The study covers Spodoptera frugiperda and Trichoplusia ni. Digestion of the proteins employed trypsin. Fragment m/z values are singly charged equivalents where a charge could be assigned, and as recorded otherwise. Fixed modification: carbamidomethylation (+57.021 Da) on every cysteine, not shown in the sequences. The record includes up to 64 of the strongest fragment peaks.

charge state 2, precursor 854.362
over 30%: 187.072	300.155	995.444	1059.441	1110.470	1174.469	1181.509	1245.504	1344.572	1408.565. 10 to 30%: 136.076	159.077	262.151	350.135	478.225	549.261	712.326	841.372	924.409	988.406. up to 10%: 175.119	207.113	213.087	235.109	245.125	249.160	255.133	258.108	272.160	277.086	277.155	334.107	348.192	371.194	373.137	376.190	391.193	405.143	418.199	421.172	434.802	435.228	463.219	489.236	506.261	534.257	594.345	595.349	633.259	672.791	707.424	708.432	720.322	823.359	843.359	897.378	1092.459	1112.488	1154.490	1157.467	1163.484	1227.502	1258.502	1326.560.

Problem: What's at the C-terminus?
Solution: Arginine (R)

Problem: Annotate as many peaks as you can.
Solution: y1 +R = 175.119; y2 +S = 262.151; y3 +E = 391.193; y4 +S = 478.225; y5 +A = 549.261; y6 +Y = 712.326; y7 +E = 841.372; y8 +M(ox) = 988.406; y9 +A = 1059.441; y10 +D = 1174.469; y11 +A = 1245.504; y12 +Y = 1408.565; b2 +DA = 187.072; b3 +L = 300.155; b4 +Y = 463.219; b5 +A = 534.257; b7 +DA = 720.322; y2-NH3 = 245.125; y7-H2O = 823.359; y8-CH4SO = 924.409; y9-CH4SO = 995.444; y10-CH4SO = 1110.470; y11-CH4SO = 1181.509; y11-H2O = 1227.502; y12-CH4SO = 1344.572; a2 = 159.077; a3 = 272.160; a5 = 506.261; YA-CO internal = 207.113; YA internal = 235.109; LY-CO internal = 249.160; ADA internal = 258.108; M(ox)E internal = 277.086; LY internal = 277.155; DAM(ox) internal = 334.107; ALY internal = 348.192; YAD internal = 350.135; ADAM(ox) internal = 405.143; YADA internal = 421.172; immonium Y = 136.076

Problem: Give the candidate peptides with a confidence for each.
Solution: DALYADAM(ox)EYASESR
How sure: very strong

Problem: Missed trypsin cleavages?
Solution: No site was missed.

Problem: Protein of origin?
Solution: Clathrin heavy chain (LOC118274453, A0A9R0EXF0, Spodoptera frugiperda), residues 1538 to 1552 (not unique: other genes encoding it, 2).

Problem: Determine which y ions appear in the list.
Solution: y1, y2, y3, y4, y5, y6, y7, y8, y9, y10, y11 and y12.